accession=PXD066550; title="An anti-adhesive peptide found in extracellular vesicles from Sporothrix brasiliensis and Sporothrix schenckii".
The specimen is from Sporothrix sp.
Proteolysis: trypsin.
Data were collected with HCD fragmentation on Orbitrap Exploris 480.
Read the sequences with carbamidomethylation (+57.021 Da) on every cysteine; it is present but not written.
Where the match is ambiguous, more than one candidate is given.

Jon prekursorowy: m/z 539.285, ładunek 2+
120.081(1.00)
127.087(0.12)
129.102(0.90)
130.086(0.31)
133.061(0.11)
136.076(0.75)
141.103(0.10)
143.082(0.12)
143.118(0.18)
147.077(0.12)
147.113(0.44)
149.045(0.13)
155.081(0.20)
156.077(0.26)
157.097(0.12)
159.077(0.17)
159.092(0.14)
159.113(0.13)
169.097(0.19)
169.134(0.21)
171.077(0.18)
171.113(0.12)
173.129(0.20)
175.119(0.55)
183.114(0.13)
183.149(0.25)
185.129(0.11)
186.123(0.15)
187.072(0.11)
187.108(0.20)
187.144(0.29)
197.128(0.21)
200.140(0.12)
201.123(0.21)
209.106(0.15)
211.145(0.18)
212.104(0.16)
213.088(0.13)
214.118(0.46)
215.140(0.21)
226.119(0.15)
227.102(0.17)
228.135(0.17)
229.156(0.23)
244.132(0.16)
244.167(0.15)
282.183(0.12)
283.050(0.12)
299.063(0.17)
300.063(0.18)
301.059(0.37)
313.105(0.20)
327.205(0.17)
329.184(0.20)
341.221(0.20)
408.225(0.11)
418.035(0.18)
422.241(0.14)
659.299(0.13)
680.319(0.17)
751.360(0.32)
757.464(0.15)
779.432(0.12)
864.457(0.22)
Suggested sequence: VNLAEEFQK, secure, 99%
Modified residues: none
Elemental formula: C48H76N12O16
Calculated monoisotopic mass: 1076.5502 Da
Matched intensity: 30%
Cleavages seen: 5 of 8
Protein match: Redoxin domain-containing protein (SEUCBS140593_003087, A0ABP0BBZ9)
Measured neutral mass: 1076.555 Da
Residues the ladder does not order: V1-N2, F7-Q8
Ion assignments: 120.081 = imm. F; 129.102 = y1-H2O; 214.118 = b2; 147.113 = y1; 751.360 = y6; 130.086 = y1-NH3; 864.457 = y7; 327.205 = b3; 680.319 = y5; 186.123 = a2; 422.241 = y3